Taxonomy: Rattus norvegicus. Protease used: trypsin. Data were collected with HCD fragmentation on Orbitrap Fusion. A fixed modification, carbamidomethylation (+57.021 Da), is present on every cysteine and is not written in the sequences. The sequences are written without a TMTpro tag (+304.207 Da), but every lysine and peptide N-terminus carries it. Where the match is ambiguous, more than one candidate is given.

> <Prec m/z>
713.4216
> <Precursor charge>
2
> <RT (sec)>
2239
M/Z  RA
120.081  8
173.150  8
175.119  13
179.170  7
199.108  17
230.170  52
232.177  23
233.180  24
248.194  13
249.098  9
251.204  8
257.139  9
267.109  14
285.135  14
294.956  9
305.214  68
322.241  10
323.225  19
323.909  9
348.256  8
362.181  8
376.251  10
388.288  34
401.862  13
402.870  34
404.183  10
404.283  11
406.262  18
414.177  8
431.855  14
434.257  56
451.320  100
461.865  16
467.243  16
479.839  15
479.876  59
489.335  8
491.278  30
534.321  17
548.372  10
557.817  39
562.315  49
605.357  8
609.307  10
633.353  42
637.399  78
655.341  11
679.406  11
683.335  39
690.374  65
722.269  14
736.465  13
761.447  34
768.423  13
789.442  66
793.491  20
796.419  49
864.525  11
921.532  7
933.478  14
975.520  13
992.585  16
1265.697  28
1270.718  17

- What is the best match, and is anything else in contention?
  {"EGAAGVWK": "firm"}

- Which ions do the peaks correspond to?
  y1 451.320
y2 637.399
intact tag 305.214
b6 789.442
b5 690.374
b1 434.257
b3 562.315
b4 633.353
a6 761.447
b2 491.278
y4 793.491
a1 406.262
a3 534.321
y7 992.585
y3 736.465
b7 975.520
y5 864.525
a4 605.357